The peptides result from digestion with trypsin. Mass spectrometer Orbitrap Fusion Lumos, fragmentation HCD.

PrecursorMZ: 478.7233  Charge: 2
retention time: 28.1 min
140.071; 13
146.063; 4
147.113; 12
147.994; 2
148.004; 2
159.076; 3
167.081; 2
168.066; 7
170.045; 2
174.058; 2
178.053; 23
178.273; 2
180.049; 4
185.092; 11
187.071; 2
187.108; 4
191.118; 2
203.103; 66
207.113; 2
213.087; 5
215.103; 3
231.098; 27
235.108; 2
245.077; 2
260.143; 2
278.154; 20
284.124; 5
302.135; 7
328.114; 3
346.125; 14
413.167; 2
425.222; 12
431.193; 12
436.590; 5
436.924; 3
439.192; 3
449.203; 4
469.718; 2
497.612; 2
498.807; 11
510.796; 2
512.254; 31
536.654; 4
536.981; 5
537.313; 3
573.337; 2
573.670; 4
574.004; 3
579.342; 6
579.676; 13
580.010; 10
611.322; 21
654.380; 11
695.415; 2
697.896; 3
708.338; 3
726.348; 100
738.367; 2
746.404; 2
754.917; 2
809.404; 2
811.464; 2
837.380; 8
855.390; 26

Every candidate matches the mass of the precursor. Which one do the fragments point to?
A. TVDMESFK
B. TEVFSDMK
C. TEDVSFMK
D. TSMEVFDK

C; TEDVSFMK. Matched ions (b and y): 2 for A, 5 for B, 9 for C and 2 for D.

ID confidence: 99%
Peak annotations: y6 (726.348); a2 (203.103); y4 (512.254); b2 (231.098); y7 (855.390); y5 (611.322); y2 (278.154); b3 (346.125); y3 (425.222); y1 (147.113); y7-H2O (837.380); int(DVS) (302.135); int(DVS-H2O) (284.124); b2-H2O (213.087); int(VS) (187.108); int(DVSF) (449.203); b3-H2O (328.114); int(DV) (215.103); y6-H2O (708.338); int(SF-CO) (207.113); int(SF) (235.108); precursor-H2O++ (469.718); y2-H2O (260.143); int(ED) (245.077)